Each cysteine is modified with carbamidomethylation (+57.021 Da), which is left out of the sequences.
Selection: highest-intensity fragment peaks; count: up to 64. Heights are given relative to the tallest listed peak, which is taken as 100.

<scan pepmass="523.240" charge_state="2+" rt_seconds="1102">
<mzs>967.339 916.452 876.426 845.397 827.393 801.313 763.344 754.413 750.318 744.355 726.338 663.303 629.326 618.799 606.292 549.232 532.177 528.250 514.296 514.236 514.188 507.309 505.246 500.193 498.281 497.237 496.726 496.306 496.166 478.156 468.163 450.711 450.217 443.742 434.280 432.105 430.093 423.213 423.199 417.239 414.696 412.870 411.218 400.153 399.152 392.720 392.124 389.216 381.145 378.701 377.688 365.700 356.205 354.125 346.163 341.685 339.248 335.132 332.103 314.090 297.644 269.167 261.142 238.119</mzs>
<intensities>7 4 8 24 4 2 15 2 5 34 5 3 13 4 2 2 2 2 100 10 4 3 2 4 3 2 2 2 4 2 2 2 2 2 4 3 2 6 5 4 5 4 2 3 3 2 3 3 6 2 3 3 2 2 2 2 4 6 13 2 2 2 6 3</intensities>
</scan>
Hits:
1. EATDDPRLE	0.99
Bond coverage: 7 of 8
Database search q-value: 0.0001
Taxon: Caulobacter vibrioides
Peptide ends: one end was not made by the enzyme
Order not shown by the fragments: L8-E9
What each peak is:
- 261.142: y2
- 399.152: b4-H2O
- 414.696: y7-NH3²⁺
- 417.239: y3
- 423.199: y7²⁺
- 450.217: y8-NH3²⁺
- 514.236: p-H2O²⁺
- 514.296: y4
- 629.326: y5
- 726.338: y6-H2O
- 744.355: y6
- 827.393: y7-H2O
- 845.397: y7
- 916.452: y8

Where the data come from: The sample is from Caulobacter vibrioides NA1000. Sample conditions: strain: NA1000; medium: PYE. Proteins were subjected to digestion with trypsin. Note that the instrument was timsTOF Pro.